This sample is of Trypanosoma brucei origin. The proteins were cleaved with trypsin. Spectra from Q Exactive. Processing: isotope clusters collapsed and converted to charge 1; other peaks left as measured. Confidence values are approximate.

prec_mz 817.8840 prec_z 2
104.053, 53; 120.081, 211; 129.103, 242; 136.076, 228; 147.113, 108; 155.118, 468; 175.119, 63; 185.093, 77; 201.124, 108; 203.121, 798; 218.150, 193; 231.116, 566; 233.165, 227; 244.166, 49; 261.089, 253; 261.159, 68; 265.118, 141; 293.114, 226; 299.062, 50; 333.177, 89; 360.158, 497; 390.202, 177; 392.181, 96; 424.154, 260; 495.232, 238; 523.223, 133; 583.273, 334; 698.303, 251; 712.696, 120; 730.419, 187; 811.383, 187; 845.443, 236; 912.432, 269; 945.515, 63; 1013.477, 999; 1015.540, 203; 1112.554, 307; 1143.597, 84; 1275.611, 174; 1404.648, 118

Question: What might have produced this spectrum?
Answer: {"VMEYVTTLDSYDAK": "99%"}

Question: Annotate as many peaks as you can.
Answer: 104.053 imm(M) | 129.103 y1-H2O+ | 136.076 imm(Y) | 147.113 y1+ | 201.124 y2-NH3+ | 203.121 a2+ | 218.150 y2+ | 231.116 b2+ | 261.089 internal-ME | 265.118 internal-EY-CO | 293.114 internal-EY | 333.177 y3+ | 360.158 b3+ | 392.181 internal-EYV | 424.154 internal-MEY | 523.223 b4+ | 583.273 y5+ | 698.303 y6+ | 811.383 y7+ | 912.432 y8+ | 1013.477 y9+ | 1112.554 y10+ | 1275.611 y11+ | 1404.648 y12+

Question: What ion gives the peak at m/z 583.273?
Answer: Ion: y5+. m/z: 583.273. Corresponds to the last 5 residues (SYDAK), charge 1+.

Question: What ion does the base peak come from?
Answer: The peak at m/z 1013.477 comes from y9+, that is, the last 9 residues (TTLDSYDAK), charge 1+.

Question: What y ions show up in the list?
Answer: y1, y2, y3, y5, y6, y7, y8, y9, y10, y11 and y12.